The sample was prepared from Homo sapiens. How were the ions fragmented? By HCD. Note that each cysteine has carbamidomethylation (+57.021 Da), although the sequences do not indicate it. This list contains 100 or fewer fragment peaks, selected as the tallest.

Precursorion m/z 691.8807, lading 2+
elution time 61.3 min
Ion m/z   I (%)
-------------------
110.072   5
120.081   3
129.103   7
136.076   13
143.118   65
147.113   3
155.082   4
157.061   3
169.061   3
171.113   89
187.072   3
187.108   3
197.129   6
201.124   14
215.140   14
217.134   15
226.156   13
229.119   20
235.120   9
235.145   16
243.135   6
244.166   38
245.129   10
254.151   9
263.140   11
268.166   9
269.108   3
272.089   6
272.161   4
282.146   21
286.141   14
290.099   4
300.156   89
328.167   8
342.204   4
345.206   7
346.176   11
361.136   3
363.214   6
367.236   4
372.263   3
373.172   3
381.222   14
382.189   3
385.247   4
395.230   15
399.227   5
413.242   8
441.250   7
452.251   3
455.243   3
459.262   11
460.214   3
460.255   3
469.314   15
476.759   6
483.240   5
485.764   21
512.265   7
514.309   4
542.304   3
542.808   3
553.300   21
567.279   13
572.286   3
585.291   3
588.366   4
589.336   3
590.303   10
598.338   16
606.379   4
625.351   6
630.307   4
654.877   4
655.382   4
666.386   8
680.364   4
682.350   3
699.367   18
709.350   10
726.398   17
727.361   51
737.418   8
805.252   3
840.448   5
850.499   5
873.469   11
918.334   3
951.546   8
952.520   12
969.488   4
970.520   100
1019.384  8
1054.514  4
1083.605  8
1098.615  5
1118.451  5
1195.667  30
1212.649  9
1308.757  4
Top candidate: AVELPFTLMHPK
Posterior probability: 99%
Runners-up: none close
Modified residues: none
Formula: C65H103N15O16S
Calculated monoisotopic mass: 1381.7428 Da
Error: +2.9 ppm
Source protein: Beta-arrestin-1 (ARRB1, P49407)
Location: 344-355
Peaks accounted for: immonium H = 110.07, immonium F = 120.08, y1-H2O+ = 129.10, a2+ = 143.12, y1+ = 147.11, b2+ = 171.11, TL-H2O internal = 197.13, VE-CO internal = 201.12, TL internal = 215.14, PF-CO internal = 217.13, y2-H2O+ = 226.16, VE internal = 229.12, HP internal = 235.12, EL internal = 243.14, y2+ = 244.17, PF internal = 245.13, MH internal = 269.11, a3+ = 272.16, b3-H2O+ = 282.15, b3+ = 300.16, PFT-H2O internal = 328.17, VEL internal = 342.20, PFT internal = 346.18, y3-H2O+ = 363.21, y3+ = 381.22, a4+ = 385.25, b4-H2O+ = 395.23, b4+ = 413.24, LPFT internal = 459.26, y8-H2O++ = 476.76, TLMH internal = 483.24, y8++ = 485.76, y4+ = 512.27, y9++ = 542.30, y9++ M+1 = 542.81, PFTLM internal = 590.30, y5+ = 625.35, y6+ = 726.40, PFTLMH internal = 727.36, y7+ = 873.47, y8+ = 970.52, y9+ = 1083.61, y10+ = 1212.65